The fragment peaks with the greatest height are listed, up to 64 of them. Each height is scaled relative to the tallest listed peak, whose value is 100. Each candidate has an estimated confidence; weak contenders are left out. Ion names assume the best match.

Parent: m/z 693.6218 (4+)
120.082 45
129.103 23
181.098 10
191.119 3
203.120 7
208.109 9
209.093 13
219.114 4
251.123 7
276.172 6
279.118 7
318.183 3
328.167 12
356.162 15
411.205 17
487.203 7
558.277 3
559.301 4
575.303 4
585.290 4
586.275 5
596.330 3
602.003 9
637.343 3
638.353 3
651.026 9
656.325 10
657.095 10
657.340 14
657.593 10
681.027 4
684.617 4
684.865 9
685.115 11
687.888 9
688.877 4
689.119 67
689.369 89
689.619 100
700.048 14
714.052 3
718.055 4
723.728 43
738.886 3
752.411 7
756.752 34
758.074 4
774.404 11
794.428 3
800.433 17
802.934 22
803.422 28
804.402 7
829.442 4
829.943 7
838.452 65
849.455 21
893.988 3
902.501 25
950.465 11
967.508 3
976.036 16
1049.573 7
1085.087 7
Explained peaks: [(120.08, "immonium F"), (129.10, "y1-H2O"), (191.12, "AF-CO internal"), (208.11, "b2-H2O"), (209.09, "b2-NH3"), (219.11, "AF internal"), (251.12, "FM-CO internal"), (276.17, "FK internal"), (279.12, "FM internal"), (318.18, "y6(2+)"), (356.16, "b3-NH3"), (487.20, "b4-NH3"), (559.30, "y15(3+)"), (575.30, "b10-H2O(2+)"), (585.29, "b5-H2O"), (586.28, "b5-NH3"), (602.00, "y16(3+)"), (637.34, "y22(4+)"), (638.35, "y11(2+)"), (651.03, "y17(3+)"), (656.33, "b6-H2O"), (687.89, "y12(2+)"), (689.12, "prec-H2O(4+)"), (689.37, "prec-NH3(4+)"), (689.62, "prec-NH3(4+) iso1"), (700.05, "y18(3+)"), (723.73, "y19(3+)"), (752.41, "y13(2+)"), (756.75, "y20(3+)"), (794.43, "y14-NH3(2+)"), (800.43, "y21(3+)"), (802.93, "y14(2+)"), (829.44, "y15-H2O(2+)"), (829.94, "y15-NH3(2+)"), (838.45, "y15(2+)"), (849.46, "y22(3+)"), (893.99, "y16-NH3(2+)"), (902.50, "y16(2+)"), (950.47, "b8-H2O"), (976.04, "y17(2+)"), (1049.57, "y18(2+)"), (1085.09, "y19(2+)")]
Peptide: QPFMVAFFKATEVHFRSIRSTGSK
Chance of being right: 99%
Competing matches: n/a
Formula: C127H195N35O33S
Theoretical neutral mass: 2770.4377 Da
Precursor mass error: +7.3 ppm
Intensity explained: 81%
Observed mass: 2770.458 Da
Order not fixed by the main ion series: Q1-P2, H14-I18, R19-K24

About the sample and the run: Sample species: Homo sapiens. Proteins were subjected to digestion with trypsin. Precursor fragmentation: HCD.